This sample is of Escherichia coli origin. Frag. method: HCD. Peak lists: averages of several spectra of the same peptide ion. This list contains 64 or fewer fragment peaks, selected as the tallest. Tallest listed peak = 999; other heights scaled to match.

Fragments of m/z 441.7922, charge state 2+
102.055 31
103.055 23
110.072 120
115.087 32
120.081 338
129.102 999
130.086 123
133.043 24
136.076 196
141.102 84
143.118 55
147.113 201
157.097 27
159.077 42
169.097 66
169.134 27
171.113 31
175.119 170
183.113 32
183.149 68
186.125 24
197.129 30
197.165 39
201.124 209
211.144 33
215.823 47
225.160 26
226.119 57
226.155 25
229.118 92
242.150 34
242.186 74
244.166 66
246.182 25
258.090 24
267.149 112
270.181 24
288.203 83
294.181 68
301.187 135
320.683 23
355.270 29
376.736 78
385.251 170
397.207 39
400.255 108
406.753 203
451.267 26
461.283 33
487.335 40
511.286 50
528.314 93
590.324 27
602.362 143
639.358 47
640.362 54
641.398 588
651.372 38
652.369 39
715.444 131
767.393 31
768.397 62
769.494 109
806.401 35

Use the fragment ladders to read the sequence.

Neutral precursor mass: 881.570 Da, from m/z 441.7922 at charge 2+.

Stepping through the y ions from the C-terminus, beginning from water plus a proton (19.018):
y1 147.113: +128.095 = K
y2 244.166: +97.053 = P
y3 301.187: +57.021 = G
y4 400.255: +99.068 = V
y5 528.314: +128.059 = Q
y6 641.398: +113.084 = L/I
y7 769.494: +128.096 = K
Delta mass, final y ion to intact peptide (MH+): 113.08 = L/I

b series from the N-terminal end, starting value H+ (1.007):
b2 242.186: +241.179 = a gap (could be K + L/I, in either order)
b3 355.270: +113.084 = L/I

Peptide: LKIQVGPK | calculated mass: 881.570 Da. These steps cannot tell L from I.

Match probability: 0.99
Fragment matches:
* 129.10 = y1-H2O
* 130.09 = y1-NH3
* 147.11 = y1
* 225.16 = b2-NH3
* 226.16 = y2-H2O
* 242.19 = b2
* 244.17 = y2
* 301.19 = y3
* 355.27 = b3
* 376.74 = y7-NH3++
* 385.25 = y7++
* 400.26 = y4
* 511.29 = y5-NH3
* 528.31 = y5
* 641.40 = y6
* 769.49 = y7